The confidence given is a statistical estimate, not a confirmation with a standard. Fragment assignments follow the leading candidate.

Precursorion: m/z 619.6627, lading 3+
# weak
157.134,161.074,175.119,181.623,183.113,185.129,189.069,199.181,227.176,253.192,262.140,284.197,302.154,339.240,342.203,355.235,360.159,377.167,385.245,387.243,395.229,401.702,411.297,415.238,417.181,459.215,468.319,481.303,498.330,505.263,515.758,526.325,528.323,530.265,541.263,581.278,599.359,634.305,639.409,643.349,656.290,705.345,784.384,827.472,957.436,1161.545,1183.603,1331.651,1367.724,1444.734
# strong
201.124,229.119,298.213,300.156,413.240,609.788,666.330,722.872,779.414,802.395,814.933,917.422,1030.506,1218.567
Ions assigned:
y2 +DK: 262.140
y3 +D: 377.167
y4 +K: 505.263
y5 +E: 634.305
y6 +A: 705.345
y7 +P: 802.395
y7++: 401.702
y8 +D: 917.422
y8++: 459.215
y9 +L: 1030.506
y9++: 515.758
y10 +M: 1161.545
y10++: 581.278
y11 +G: 1218.567
y11++: 609.788
y12 +L: 1331.651
y12++: 666.330
y13 +L: 1444.734
y13++: 722.872
y14++ +I: 779.414
y15++ +A: 814.933
b2 +DL: 229.119
b3 +A: 300.156
b4 +I: 413.240
b5 +L: 526.325
b6 +L: 639.409
b8 +GM: 827.472
y7-H2O: 784.384
b4-H2O: 395.229
a2: 201.124
a4: 385.245
a5: 498.330
internal-LA-CO: 157.134
internal-GM-CO: 161.074
internal-LA: 185.129
internal-GM: 189.069
internal-IL-CO: 199.181
internal-IL: 227.176
internal-LLG: 284.197
internal-LAI: 298.213
internal-LGM: 302.154
internal-MLD: 360.159
internal-LAIL: 411.297
internal-LLGM: 415.238
internal-GMLD: 417.181
internal-PAEKD: 541.263
internal-PAEKDD: 656.290
Ranking:
- DLAILLGMLDPAEKDDK	0.99
Modifications: none
Molecular formula: C81H137N19O28S
Cleavages seen: 14 of 16
Observed mass: 1855.966 Da

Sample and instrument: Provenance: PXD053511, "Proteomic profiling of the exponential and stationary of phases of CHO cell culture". Source organism: Cricetulus griseus. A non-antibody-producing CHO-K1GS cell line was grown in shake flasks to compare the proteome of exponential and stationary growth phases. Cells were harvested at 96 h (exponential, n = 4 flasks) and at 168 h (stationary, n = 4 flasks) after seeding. Conditions of this sample: strain: CHO-K1GS (non-antibody producing); material: cell pellet; medium: CD FortiCHO with 4 mM L-glutamine; treatment: cycloheximide before harvest; dose: 100 µg/ml for 5 min; time: 96 h (exponential phase). For digestion, trypsin was used. For these measurements the instrument was Orbitrap Eclipse and fragmentation was done by HCD.